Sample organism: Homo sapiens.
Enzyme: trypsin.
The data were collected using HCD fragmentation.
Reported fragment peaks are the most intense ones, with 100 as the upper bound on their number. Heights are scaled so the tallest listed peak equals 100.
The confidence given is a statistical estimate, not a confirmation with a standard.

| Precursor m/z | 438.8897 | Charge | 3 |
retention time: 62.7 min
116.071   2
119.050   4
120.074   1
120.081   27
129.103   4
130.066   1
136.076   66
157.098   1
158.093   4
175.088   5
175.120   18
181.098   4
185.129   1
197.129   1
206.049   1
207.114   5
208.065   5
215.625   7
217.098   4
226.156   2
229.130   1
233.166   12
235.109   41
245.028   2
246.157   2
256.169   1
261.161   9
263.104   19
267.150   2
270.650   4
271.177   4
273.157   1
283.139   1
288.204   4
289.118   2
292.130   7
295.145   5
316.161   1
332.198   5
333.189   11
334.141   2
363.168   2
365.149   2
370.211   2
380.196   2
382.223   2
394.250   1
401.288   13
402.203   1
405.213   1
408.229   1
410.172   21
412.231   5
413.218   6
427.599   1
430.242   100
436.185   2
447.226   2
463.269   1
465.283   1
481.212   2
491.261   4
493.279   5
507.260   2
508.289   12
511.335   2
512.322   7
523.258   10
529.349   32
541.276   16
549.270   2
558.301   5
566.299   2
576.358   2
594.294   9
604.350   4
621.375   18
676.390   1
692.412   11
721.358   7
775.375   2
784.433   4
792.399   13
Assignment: DFFLAYQPSAR (99%)
PTMs: none
Elemental formula: C62H87N15O17
Cleavages seen: 9 of 10
Observed mass: 1313.647 Da
Order taken from the database: D1-F2
Assignments: 175.120 is y1+, 246.157 is y2+, 333.189 is y3+, 430.242 is y4+, 215.625 is y4++, 558.301 is y5+, 721.358 is y6+, 792.399 is y7+, 263.104 is b2+, 410.172 is b3+, 523.258 is b4+, 594.294 is b5+, 158.093 is y1-NH3+, 229.130 is y2-NH3+, 316.161 is y3-NH3+, 412.231 is y4-H2O+, 413.218 is y4-NH3+, 207.114 is y4-NH3++, 541.276 is y5-NH3+, 270.650 is y5-H2O++, 775.375 is y7-NH3+, 235.109 is a2+, 566.299 is a5+, 185.129 is internal LA, 233.166 is internal FL-CO, 261.161 is internal FL, 267.150 is internal FF-CO, 292.130 is internal YQ, 295.145 is internal FF, 332.198 is internal FLA, 363.168 is internal AYQ, 408.229 is internal FFL, 120.081 is F immonium, 136.076 is Y immonium